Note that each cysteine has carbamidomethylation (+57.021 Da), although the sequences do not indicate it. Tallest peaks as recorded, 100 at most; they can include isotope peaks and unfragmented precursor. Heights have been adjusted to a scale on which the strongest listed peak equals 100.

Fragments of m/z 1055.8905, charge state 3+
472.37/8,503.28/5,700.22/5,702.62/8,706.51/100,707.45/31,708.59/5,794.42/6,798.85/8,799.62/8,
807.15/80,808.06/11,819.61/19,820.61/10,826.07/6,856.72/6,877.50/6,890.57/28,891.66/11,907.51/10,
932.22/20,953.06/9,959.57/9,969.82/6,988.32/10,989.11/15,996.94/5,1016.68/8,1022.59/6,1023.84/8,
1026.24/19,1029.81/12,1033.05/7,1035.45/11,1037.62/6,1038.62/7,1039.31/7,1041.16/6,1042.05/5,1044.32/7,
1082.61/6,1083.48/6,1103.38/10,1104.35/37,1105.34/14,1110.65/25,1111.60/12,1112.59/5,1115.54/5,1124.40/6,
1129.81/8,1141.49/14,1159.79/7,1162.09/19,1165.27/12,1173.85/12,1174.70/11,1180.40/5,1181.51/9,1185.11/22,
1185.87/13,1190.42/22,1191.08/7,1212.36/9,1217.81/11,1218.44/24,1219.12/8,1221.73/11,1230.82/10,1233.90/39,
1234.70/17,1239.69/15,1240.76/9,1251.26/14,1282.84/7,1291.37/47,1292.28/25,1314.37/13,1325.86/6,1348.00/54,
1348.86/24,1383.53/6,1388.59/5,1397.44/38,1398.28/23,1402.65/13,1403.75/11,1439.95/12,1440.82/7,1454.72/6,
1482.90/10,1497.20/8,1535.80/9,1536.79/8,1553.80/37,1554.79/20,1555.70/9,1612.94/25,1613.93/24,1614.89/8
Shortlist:
1. TTGIVLDSGDGVTHTVPIYEGYALPHAILR (70%)
2. TTGIVLDSGDGVTHTVPIYEGYALPHAIIR (30%)
Interpreted peaks (best match):
706.51,y6+
707.45,y6+ 13C
807.15,y14++
819.61,y7+
820.61,y7+ 13C
826.07,b17++
856.72,y15++
890.57,y8+
891.66,y8+ 13C
959.57,b10+
1026.24,y18++
1104.35,y20++
1110.65,y10+
1111.60,y10+ 13C
1115.54,b12+
1129.81,b22-H2O++
1165.27,b23-H2O++
1190.42,y22++
1221.73,y11-H2O+ or b24-H2O++
1230.82,b24++
1233.90,y23++
1239.69,y11+
1240.76,y11+ 13C
1291.37,y24++
1348.00,y25++ or b26++
1397.44,y26++
1402.65,y12+
1403.75,y12+ 13C
1439.95,b28++
1454.72,b15+
1535.80,b16-H2O+
1536.79,b16-H2O+ 13C
1553.80,b16+
1554.79,b16+ 13C
1612.94,y14+
1613.93,y14+ 13C

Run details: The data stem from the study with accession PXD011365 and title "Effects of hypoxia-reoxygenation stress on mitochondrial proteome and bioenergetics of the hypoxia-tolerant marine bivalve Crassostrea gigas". Biological source: Magallana gigas. Recorded for this sample: material: gill mitochondria; extract: phosphoprotein-enriched mitochondrial proteins. Cleavage enzyme: trypsin. Low-resolution MS/MS; allow 0.5 m/z on fragment masses.